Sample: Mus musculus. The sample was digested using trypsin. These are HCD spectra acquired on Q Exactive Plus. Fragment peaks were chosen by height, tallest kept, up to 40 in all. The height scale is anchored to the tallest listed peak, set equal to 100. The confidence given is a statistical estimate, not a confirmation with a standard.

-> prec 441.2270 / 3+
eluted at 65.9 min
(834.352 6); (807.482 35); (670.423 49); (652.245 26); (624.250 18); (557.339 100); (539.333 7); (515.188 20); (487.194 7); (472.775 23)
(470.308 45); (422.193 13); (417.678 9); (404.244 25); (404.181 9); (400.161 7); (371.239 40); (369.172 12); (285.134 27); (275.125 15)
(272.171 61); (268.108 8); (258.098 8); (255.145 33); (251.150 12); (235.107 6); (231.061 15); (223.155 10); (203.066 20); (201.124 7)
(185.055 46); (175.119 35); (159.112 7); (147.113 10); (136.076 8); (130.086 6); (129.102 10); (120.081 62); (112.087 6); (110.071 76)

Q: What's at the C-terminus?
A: That is arginine (R).

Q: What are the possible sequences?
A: DDFHHLSVVPR (high)

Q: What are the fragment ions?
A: H immonium = 110.07, R-NH3 immonium = 112.09, F immonium = 120.08, y1 = 175.12, internal LS = 201.12, a2 = 203.07, internal HL-CO = 223.16, b2 = 231.06, internal HL = 251.15, y2-NH3 = 255.15, b4^2 = 258.10, y2 = 272.17, internal HH = 275.13, internal FH = 285.13, y3 = 371.24, internal DFH = 400.16, y7^2 = 404.24, b7-H2O^2 = 417.68, internal FHH = 422.19, y4 = 470.31, y8^2 = 472.78, a4 = 487.19, b4 = 515.19, y5-H2O = 539.33, y5 = 557.34, a5 = 624.25, b5 = 652.25, y6 = 670.42, y7 = 807.48, b7-H2O = 834.35

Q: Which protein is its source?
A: Glutamate receptor ionotropic, NMDA 2B (Grin2b, Q01097), residues 57 to 67.

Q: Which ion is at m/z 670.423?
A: m/z 670.423 is identified as y6, representing the last 6 residues (LSVVPR), charge 1+.

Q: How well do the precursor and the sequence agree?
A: Theory gives m/z 441.2264; the error is then +1.3 ppm.